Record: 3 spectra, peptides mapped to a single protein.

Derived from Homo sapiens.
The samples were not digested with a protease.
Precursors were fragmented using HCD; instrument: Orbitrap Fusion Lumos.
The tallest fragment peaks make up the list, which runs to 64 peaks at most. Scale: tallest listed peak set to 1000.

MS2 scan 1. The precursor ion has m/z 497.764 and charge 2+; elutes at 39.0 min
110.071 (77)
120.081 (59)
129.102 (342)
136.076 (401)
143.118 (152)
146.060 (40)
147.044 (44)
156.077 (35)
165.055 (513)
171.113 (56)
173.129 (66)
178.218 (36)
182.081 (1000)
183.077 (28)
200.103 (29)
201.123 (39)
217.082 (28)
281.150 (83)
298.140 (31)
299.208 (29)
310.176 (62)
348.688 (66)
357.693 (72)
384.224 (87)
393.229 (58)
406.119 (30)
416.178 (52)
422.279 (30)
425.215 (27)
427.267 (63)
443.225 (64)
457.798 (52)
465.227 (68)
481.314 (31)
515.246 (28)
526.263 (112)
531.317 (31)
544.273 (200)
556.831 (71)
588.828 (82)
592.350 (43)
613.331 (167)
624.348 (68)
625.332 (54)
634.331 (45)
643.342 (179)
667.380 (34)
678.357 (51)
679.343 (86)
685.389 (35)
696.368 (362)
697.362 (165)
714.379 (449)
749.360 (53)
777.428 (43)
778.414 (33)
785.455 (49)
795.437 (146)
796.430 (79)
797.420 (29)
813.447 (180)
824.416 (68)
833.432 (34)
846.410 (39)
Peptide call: GLKQADTVY
Confidence: 0.98
Peak labels:
110.071 (77) ?
120.081 (59) ?
129.102 (342) ?
136.076 (401) imm. Y
143.118 (152) a(2)
146.060 (40) ?
147.044 (44) ?
156.077 (35) ?
165.055 (513) ?
171.113 (56) b(2)
173.129 (66) int(TV-CO)
178.218 (36) ?
182.081 (1000) y(1)
183.077 (28) ?
200.103 (29) int(QA)
201.123 (39) int(TV)
217.082 (28) int(DT)
281.150 (83) y(2)
298.140 (31) ?
299.208 (29) b(3)
310.176 (62) ?
348.688 (66) b(7)-H2O++
357.693 (72) b(7)++
384.224 (87) ?
393.229 (58) ?
406.119 (30) ?
416.178 (52) int(QADT)
422.279 (30) ?
425.215 (27) ?
427.267 (63) b(4)
443.225 (64) int(KQAD)
457.798 (52) ?
465.227 (68) ?
481.314 (31) ?
515.246 (28) ?
526.263 (112) ?
531.317 (31) ?
544.273 (200) ?
556.831 (71) ?
588.828 (82) ?
592.350 (43) ?
613.331 (167) b(6)
624.348 (68) ?
625.332 (54) ?
634.331 (45) ?
643.342 (179) ?
667.380 (34) ?
678.357 (51) ?
679.343 (86) ?
685.389 (35) ?
696.368 (362) b(7)-H2O
697.362 (165) ?
714.379 (449) b(7)
749.360 (53) ?
777.428 (43) ?
778.414 (33) ?
785.455 (49) a(8)
795.437 (146) b(8)-H2O
796.430 (79) ?
797.420 (29) ?
813.447 (180) b(8)
824.416 (68) y(7)
833.432 (34) ?
846.410 (39) ?

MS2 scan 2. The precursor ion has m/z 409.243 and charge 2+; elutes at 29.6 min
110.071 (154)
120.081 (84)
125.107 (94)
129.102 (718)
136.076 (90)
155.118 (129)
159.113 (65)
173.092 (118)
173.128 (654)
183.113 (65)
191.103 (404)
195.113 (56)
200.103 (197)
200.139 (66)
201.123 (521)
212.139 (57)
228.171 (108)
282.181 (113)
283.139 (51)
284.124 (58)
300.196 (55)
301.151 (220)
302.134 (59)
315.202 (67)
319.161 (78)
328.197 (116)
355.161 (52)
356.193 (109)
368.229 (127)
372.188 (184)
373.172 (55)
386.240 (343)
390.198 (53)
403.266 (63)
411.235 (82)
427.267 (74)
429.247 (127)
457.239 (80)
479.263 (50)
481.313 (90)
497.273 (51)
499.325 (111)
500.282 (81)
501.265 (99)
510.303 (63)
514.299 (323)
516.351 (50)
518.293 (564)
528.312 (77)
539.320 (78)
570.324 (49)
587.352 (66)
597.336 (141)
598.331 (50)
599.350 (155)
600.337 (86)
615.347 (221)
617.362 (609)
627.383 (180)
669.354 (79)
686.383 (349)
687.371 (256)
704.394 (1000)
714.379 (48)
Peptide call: LSVKAQTA
Confidence: 0.99
Peak labels:
110.071 (154) ?
120.081 (84) ?
125.107 (94) ?
129.102 (718) ?
136.076 (90) ?
155.118 (129) ?
159.113 (65) ?
173.092 (118) y(2)-H2O
173.128 (654) a(2)
183.113 (65) b(2)-H2O
191.103 (404) y(2)
195.113 (56) ?
200.103 (197) int(AQ)
200.139 (66) int(KA)
201.123 (521) b(2)
212.139 (57) ?
228.171 (108) int(VK)
282.181 (113) b(3)-H2O
283.139 (51) ?
284.124 (58) ?
300.196 (55) ?
301.151 (220) y(3)-H2O
302.134 (59) y(3)-NH3
315.202 (67) int(SVK)
319.161 (78) y(3)
328.197 (116) int(KAQ)
355.161 (52) ?
356.193 (109) ?
368.229 (127) ?
372.188 (184) y(4)-H2O
373.172 (55) y(4)-NH3
386.240 (343) int(SVKA)
390.198 (53) y(4)
403.266 (63) ?
411.235 (82) ?
427.267 (74) int(VKAQ)
429.247 (127) int(KAQT)
457.239 (80) ?
479.263 (50) ?
481.313 (90) b(5)-H2O
497.273 (51) ?
499.325 (111) b(5)
500.282 (81) y(5)-H2O
501.265 (99) y(5)-NH3
510.303 (63) ?
514.299 (323) ?
516.351 (50) ?
518.293 (564) y(5)
528.312 (77) ?
539.320 (78) ?
570.324 (49) ?
587.352 (66) ?
597.336 (141) ?
598.331 (50) ?
599.350 (155) y(6)-H2O
600.337 (86) y(6)-NH3
615.347 (221) ?
617.362 (609) y(6)
627.383 (180) b(6)
669.354 (79) ?
686.383 (349) y(7)-H2O
687.371 (256) y(7)-NH3
704.394 (1000) y(7)
714.379 (48) ?

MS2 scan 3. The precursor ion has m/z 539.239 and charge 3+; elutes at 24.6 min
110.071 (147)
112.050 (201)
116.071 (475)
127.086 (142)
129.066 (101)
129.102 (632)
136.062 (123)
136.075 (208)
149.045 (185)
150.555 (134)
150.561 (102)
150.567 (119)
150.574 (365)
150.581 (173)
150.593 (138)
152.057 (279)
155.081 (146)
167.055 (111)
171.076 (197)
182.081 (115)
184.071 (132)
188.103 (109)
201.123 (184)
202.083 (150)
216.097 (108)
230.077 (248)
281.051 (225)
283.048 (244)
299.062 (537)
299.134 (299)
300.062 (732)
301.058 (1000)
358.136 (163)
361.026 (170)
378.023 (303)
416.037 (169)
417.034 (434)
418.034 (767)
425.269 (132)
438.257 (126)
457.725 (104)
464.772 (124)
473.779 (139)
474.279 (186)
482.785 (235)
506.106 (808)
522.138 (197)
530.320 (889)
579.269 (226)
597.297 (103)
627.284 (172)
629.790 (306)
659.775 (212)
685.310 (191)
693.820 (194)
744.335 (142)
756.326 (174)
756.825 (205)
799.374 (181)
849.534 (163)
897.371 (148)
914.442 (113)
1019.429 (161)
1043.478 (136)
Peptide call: NDQTNEGIM[+15.9949]HESKP
Confidence: 0.99
Peak labels:
110.071 (147) imm. H
112.050 (201) ?
116.071 (475) y(1)
127.086 (142) ?
129.066 (101) ?
129.102 (632) ?
136.062 (123) ?
136.075 (208) ?
149.045 (185) ?
150.555 (134) ?
150.561 (102) ?
150.567 (119) ?
150.574 (365) ?
150.581 (173) ?
150.593 (138) ?
152.057 (279) ?
155.081 (146) ?
167.055 (111) ?
171.076 (197) ?
182.081 (115) ?
184.071 (132) ?
188.103 (109) ?
201.123 (184) ?
202.083 (150) a(2)
216.097 (108) ?
230.077 (248) b(2)
281.051 (225) ?
283.048 (244) ?
299.062 (537) ?
299.134 (299) ?
300.062 (732) ?
301.058 (1000) ?
358.136 (163) b(3)
361.026 (170) ?
378.023 (303) ?
416.037 (169) ?
417.034 (434) ?
418.034 (767) ?
425.269 (132) ?
438.257 (126) ?
457.725 (104) y(8)++
464.772 (124) ?
473.779 (139) ?
474.279 (186) ?
482.785 (235) ?
506.106 (808) ?
522.138 (197) ?
530.320 (889) ?
579.269 (226) y(10)++
597.297 (103) y(5)
627.284 (172) ?
629.790 (306) y(11)++
659.775 (212) ?
685.310 (191) y(12)-NH3++
693.820 (194) y(12)++
744.335 (142) y(6)
756.326 (174) ?
756.825 (205) ?
799.374 (181) ?
849.534 (163) ?
897.371 (148) ?
914.442 (113) y(8)
1019.429 (161) ?
1043.478 (136) y(9)

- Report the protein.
  Carbamoyl-phosphate synthase [ammonia], mitochondrial (CPS1, P31327).

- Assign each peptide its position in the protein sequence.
  LSVKAQTA (39-46), NDQTNEGIMHESKP (357-370), GLKQADTVY (475-483).

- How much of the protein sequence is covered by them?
  covered=31; length=1500 residues; coverage=2%